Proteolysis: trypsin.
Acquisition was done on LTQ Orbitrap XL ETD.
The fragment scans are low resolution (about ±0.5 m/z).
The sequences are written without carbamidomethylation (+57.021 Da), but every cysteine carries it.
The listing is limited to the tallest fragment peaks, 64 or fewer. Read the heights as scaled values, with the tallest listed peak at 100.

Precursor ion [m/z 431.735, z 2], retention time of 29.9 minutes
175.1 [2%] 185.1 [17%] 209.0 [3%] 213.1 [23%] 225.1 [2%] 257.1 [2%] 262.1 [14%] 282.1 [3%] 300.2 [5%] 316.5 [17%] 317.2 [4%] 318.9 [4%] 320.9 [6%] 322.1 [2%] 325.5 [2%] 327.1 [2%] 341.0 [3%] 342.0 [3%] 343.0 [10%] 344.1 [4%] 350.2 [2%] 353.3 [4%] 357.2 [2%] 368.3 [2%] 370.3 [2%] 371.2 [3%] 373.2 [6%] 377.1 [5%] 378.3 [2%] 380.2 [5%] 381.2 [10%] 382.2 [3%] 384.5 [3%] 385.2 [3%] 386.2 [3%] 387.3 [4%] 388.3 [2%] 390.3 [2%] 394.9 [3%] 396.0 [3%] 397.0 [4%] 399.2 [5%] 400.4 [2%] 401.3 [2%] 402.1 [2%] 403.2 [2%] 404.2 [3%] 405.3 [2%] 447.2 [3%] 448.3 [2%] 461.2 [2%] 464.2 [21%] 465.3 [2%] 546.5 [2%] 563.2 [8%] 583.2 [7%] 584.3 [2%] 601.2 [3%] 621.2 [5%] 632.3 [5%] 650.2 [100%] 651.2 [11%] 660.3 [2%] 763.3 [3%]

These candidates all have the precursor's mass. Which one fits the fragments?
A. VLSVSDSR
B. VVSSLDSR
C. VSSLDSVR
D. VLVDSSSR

VLSVSDSR, labeled A.

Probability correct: 99%
Annotated peaks: 650.2 -> y6, 213.1 -> b2, 464.2 -> y4, 316.5 -> y6-H2O 2+, 185.1 -> a2, 262.1 -> y2, 651.2 -> y6 13C, 381.2 -> b4-H2O, 563.2 -> y5, 583.2 -> b6-H2O, 377.1 -> y3, 399.2 -> b4, 300.2 -> b3, 632.3 -> y6-H2O, 601.2 -> b6, 447.2 -> y4-NH3, 763.3 -> y7, 465.3 -> y4 13C, 400.4 -> b4 13C, 175.1 -> y1, 584.3 -> b6-H2O 13C